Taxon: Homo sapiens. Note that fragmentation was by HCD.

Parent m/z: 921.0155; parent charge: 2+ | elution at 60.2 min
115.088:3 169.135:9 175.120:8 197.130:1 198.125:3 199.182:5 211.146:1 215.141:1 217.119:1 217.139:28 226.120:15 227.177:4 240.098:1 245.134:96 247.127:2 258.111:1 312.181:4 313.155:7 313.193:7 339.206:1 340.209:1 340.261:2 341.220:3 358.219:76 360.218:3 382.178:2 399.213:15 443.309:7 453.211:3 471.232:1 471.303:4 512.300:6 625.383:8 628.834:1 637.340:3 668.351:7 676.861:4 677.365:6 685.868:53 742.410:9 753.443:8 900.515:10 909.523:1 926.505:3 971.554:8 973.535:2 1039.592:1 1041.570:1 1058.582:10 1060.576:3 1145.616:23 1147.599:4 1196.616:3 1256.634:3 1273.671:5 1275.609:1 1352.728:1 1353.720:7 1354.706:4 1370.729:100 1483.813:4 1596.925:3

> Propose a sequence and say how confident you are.
LMLLPQSSAFQLLSHR
How sure: very high, 99%

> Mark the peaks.
175.12 = y1+, 198.13 = internal-PQ-CO, 199.18 = internal-LL-CO, 211.15 = internal-LP, 217.14 = a2+, 226.12 = internal-PQ, 227.18 = internal-LL, 245.13 = b2+, 312.18 = y2+, 313.16 = internal-PQS, 339.21 = internal-LPQ, 340.21 = b3-H2O+, 358.22 = b3+, 399.21 = y3+, 443.31 = a4+, 471.30 = b4+, 512.30 = y4+, 625.38 = y5+, 628.83 = y11-NH3++, 637.34 = y11++, 676.86 = y12-H2O++, 677.37 = y12-H2O++ isotope, 685.87 = y12++, 742.41 = y13++, 753.44 = y6+, 900.52 = y7+, 971.55 = y8+, 1058.58 = y9+, 1145.62 = y10+, 1273.67 = y11+, 1352.73 = y12-H2O+, 1370.73 = y12+, 1483.81 = y13+

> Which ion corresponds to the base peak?
Identity of m/z 1370.729: y12+ - the last 12 residues (PQSSAFQLLSHR), charge 1+.

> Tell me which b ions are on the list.
b2, b3 and b4.

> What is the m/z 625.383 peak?
m/z 625.383 represents y5+, namely the last 5 residues (LLSHR), charge 1+.

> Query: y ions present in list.
y1, y2, y3, y4, y5, y6, y7, y8, y9, y10, y11, y12 and y13.